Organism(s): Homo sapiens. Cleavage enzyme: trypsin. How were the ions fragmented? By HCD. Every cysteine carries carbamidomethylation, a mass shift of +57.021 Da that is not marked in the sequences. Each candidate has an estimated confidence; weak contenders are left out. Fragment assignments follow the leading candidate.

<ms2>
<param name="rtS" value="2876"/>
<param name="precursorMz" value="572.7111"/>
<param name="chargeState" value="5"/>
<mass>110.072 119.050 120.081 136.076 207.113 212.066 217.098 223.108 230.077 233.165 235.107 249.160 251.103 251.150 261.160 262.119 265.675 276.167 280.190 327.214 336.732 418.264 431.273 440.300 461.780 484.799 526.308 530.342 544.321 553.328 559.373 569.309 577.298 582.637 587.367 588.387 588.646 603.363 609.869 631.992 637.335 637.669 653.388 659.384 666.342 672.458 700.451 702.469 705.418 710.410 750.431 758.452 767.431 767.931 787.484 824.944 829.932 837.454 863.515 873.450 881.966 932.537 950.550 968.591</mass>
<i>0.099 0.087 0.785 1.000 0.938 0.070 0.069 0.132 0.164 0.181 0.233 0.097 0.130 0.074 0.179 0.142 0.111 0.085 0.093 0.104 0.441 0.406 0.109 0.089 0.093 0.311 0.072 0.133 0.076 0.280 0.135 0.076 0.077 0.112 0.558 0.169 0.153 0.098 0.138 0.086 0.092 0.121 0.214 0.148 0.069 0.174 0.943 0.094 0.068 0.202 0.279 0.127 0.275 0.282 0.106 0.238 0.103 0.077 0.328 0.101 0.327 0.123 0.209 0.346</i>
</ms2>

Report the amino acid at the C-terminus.
K, lysine.

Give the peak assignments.
431.273 = y3 +QRK | 530.342 = y4 +V | 265.675 = y4^2 | 659.384 = y5 +E | 758.452 = y6 +V | 968.591 = y8 +PL | 484.799 = y8^2 | 553.328 = y9^2 +H | 609.869 = y10^2 +I | 653.388 = y11^2 +S | 710.410 = y12^2 +N | 767.431 = y13^2 +N | 824.944 = y14^2 +D | 881.966 = y15^2 +N | 637.335 = y16^3 +F | 666.342 = y17^3 +S | 327.214 = b3 +LGR | 440.300 = b4 +L | 587.367 = b5 +F | 700.451 = b6 +L | 863.515 = b7 +Y | 950.550 = b8 +S | 544.321 = y9-18^2 | 873.450 = y15-17^2 | 932.537 = b8-18 | 559.373 = a5 | 672.458 = a6 | 569.309 = prec-17^5 | 207.113 = internal SF-28 | 217.098 = internal SF-18 | 223.108 = internal YS-28 | 230.077 = internal ND | 233.165 = internal LF-28 | 235.107 = internal SF | 251.103 = internal YS | 251.150 = internal IH | 261.160 = internal LF | 262.119 = internal FN | 110.072 = imm H | 120.081 = imm F | 136.076 = imm Y | 637.669 = y16^3 M+1 | 767.931 = y13^2 M+1

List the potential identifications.
LGRLFLYSFNDNNSIHPLVEVQRK 99%

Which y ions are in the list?
y3, y4, y5, y6, y8, y9, y10, y11, y12, y13, y14, y15, y16 and y17.